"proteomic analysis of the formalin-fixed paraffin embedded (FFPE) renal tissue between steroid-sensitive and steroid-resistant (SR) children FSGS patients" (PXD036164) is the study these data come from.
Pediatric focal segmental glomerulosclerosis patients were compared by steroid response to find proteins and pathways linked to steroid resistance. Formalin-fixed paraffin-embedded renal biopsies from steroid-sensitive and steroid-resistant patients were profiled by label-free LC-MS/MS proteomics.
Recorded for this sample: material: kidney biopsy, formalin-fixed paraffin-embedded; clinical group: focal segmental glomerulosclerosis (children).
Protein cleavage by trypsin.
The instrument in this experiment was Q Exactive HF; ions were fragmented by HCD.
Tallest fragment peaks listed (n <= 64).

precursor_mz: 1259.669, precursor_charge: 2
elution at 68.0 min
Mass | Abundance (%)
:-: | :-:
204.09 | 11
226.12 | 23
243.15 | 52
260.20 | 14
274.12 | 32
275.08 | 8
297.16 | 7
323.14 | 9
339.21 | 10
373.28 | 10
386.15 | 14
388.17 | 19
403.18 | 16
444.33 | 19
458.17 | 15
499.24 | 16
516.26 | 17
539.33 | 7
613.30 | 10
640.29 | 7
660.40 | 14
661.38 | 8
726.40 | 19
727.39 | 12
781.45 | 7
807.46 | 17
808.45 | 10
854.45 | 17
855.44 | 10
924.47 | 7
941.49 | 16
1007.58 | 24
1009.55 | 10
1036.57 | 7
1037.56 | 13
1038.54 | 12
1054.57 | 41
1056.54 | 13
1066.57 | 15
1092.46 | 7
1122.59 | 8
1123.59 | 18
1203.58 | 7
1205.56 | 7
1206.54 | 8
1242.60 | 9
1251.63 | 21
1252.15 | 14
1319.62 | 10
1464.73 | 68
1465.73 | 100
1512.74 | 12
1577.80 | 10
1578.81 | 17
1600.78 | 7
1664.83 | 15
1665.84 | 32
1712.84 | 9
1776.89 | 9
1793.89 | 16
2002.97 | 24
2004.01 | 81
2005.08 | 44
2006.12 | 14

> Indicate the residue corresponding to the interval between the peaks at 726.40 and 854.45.
A gap of 128.05 fits glutamine (Q), residue mass 128.06.

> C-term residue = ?
Residue: lysine (K).

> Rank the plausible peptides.
LC[Carbamidomethyl]NKPIQSLPNMDSIFSEALLK (confidence 0.99)

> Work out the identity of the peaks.
y_13 isotope = 1465.73, y_13 = 1464.73, b_9 = 1054.57, b_2 = 274.12, y_9 = 1007.58, b_6 = 726.40, b_3 = 388.17, y_4 = 444.33, b_7 = 854.45, y_14 isotope = 1578.81, y_7 = 807.46, b_4 = 516.26, b_8 = 941.49, internal C[Carbamidomethyl]NK = 403.18, b_4-17 = 499.24, y_15 = 1664.83, internal PNMD = 458.17, y_2 = 260.20, y_6 = 660.40, b_9-17 = 1037.56, y_3 = 373.28, b_5 = 613.30, internal PIQ = 339.21, y_14 = 1577.80, y_10 = 1122.59, b_8-17 = 924.47, b_9-18 = 1036.57

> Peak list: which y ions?
y2, y3, y4, y6, y7, y9, y10, y13, y14 and y15.